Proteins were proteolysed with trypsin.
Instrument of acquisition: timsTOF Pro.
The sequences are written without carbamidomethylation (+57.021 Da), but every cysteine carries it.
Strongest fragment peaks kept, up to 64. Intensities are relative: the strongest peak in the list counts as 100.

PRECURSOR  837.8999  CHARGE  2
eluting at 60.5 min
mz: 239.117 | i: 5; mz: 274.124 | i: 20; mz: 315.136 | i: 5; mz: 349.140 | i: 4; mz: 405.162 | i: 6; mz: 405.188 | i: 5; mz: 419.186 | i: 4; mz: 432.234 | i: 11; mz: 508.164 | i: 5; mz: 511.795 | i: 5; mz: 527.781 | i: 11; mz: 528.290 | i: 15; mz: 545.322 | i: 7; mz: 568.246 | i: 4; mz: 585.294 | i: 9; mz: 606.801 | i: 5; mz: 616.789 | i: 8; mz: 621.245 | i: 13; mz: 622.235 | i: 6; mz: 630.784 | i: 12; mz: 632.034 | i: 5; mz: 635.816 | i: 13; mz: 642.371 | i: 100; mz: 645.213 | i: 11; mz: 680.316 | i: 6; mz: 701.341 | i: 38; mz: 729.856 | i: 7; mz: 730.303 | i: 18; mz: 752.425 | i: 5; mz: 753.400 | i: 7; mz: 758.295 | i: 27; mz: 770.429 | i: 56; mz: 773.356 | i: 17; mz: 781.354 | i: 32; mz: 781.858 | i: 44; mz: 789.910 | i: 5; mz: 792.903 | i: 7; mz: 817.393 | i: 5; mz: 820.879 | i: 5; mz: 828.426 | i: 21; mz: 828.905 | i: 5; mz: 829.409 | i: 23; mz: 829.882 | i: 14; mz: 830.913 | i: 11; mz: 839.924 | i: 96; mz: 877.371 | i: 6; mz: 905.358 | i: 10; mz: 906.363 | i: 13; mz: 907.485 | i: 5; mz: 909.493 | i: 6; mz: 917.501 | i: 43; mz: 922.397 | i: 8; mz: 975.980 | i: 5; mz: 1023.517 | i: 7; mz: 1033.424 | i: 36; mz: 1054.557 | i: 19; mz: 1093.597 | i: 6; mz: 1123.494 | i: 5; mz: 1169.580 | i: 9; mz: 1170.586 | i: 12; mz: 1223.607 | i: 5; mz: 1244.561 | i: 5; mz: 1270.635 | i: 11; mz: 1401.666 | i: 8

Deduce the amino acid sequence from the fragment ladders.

The neutral mass calculated from the precursor m/z 837.8999 and charge 2+ is 1673.785 Da.

We read the y series from the C-terminus, starting from water plus a proton (19.018):
y ion 432.234: +413.216 = a gap that this step does not resolve
y ion 545.322: +113.088 = L/I
y ion 642.371: +97.049 = P
y ion 770.429: +128.058 = Q
y ion 917.501: +147.072 = F
y ion 1054.557: +137.056 = H
y ion 1169.580: +115.023 = D
y ion 1270.635: +101.055 = T
y ion 1401.666: +131.031 = M
From the last y ion to the intact peptide (MH+): 273.13 = a gap that could be C(+57.02) + L/I, or S + W

b ladder, starting at 1.007 for a proton, read from the N-terminus:
b2 274.124: +273.117 = a gap that could be C(+57.02) + L/I, or S + W
b3 405.162: +131.038 = M
b5 621.245: +216.083 = a gap that could be D + T, or E + S
b6 758.295: +137.050 = H
b7 905.358: +147.063 = F
b8 1033.424: +128.066 = Q

Sequence with mass gaps: <gap 273.117>MTDHFQPL<gap 413.216>. Read L as L or I.

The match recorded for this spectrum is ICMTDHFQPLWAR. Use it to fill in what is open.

273.117 = IC(cam) (calculated 273.115)
413.216 = WAR (calculated 413.218)
The whole peptide comes to 1673.781 Da, against 1673.785 measured.

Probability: 0.99
Fragment annotation: 432.234 [y3]; 545.322 [y4]; 642.371 [y5]; 770.429 [y6]; 917.501 [y7]; 1054.557 [y8]; 527.781 [y8(2+)]; 1169.580 [y9]; 585.294 [y9(2+)]; 1270.635 [y10]; 635.816 [y10(2+)]; 1401.666 [y11]; 701.341 [y11(2+)]; 781.354 [y12(2+)]; 274.124 [b2]; 405.162 [b3]; 621.245 [b5]; 758.295 [b6]; 905.358 [b7]; 1033.424 [b8]; 528.290 [y4-NH3]; 753.400 [y6-NH3]; 730.303 [a6]; 877.371 [a7]; 828.905 [parent-H2O(2+)]; 781.858 [y12(2+) M+1]; 1170.586 [y9 M+1]